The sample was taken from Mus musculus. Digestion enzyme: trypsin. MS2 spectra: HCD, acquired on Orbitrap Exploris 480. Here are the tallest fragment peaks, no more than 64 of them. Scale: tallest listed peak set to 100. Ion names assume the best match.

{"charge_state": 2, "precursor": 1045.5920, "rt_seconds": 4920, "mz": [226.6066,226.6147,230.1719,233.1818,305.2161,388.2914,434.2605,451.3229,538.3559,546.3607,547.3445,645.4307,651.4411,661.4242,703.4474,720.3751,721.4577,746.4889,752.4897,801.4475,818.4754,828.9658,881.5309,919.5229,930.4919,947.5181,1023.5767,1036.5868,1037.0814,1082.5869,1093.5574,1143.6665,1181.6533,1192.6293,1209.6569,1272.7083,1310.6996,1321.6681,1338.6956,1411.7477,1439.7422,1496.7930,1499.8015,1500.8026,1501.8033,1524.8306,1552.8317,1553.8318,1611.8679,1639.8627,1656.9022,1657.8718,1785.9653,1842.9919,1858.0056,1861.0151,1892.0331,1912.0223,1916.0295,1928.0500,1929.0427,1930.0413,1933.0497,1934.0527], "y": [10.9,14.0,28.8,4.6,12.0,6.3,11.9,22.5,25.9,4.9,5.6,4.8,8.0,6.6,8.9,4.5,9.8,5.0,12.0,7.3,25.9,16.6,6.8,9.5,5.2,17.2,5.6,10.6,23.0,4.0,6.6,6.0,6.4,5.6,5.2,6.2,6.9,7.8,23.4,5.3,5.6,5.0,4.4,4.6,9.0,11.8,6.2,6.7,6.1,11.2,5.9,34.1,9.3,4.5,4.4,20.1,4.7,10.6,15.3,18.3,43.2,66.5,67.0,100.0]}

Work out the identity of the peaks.
305.2161 (intact tag) | 434.2605 (b1) | 451.3229 (y1) | 538.3559 (y2) | 547.3445 (b2) | 651.4411 (y3) | 703.4474 (b3) | 720.3751 (b9 2+) | 752.4897 (y4) | 801.4475 (b4-NH3) | 818.4754 (b4) | 828.9658 (y11 2+) | 881.5309 (y5) | 919.5229 (a5) | 930.4919 (b5-NH3) | 947.5181 (b5) | 1036.5868 (prec-H2O 2+) | 1037.0814 (prec-NH3 2+) | 1093.5574 (b6-NH3) | 1143.6665 (y7) | 1181.6533 (a7) | 1192.6293 (b7-NH3) | 1209.6569 (b7) | 1272.7083 (y8) | 1310.6996 (a8) | 1321.6681 (b8-NH3) | 1338.6956 (b8) | 1411.7477 (a9) | 1439.7422 (b9) | 1524.8306 (a10) | 1552.8317 (b10) | 1553.8318 (b10 M+1) | 1611.8679 (a11) | 1639.8627 (b11)

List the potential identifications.
(tmtpro)-EIRDEYVETLSK(tmtpro)
Match confidence: almost certain